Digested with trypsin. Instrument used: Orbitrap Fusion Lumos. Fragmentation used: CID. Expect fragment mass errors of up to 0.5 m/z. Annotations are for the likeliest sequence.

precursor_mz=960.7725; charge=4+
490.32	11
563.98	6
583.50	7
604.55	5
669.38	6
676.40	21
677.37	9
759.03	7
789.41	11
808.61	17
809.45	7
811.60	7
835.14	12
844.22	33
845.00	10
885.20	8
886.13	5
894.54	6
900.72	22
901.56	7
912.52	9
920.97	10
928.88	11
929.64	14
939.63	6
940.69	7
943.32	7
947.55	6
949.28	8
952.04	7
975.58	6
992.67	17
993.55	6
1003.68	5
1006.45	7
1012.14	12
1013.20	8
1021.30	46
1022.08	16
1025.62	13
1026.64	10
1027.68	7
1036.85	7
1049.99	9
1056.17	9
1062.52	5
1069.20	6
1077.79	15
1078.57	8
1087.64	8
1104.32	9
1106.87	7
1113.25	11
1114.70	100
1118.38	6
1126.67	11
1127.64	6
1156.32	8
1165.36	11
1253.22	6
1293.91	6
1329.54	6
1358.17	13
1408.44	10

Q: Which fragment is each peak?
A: 1021.30 = y17 2+ | 844.22 = b15 2+ | 900.72 = b16 2+ | 676.40 = y3 | 992.67 = y16 2+ | 808.61 = b14 2+ | 1077.79 = y18 2+ | 1358.17 = y24 2+ | 1025.62 = b8 | 1012.14 = y17-H2O 2+ | 1113.25 = y19 2+ | 928.88 = b17 2+ | 490.32 = y2 | 1165.36 = b23 2+ | 789.41 = y4 | 1126.67 = b9 | 1026.64 = b8 M+1 | 1408.44 = y25 2+ | 677.37 = y3 M+1 | 912.52 = b7 | 811.60 = b6 | 1127.64 = b9 M+1 | 894.54 = b7-H2O | 669.38 = b4 | 975.58 = y5 | 1062.52 = y6

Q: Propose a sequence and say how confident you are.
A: [TMT6plex]-VILNAATLTGAM[Oxidation]DVALGSGATGVFTNSSWLWNK[TMT6plex]
Posterior probability: 99%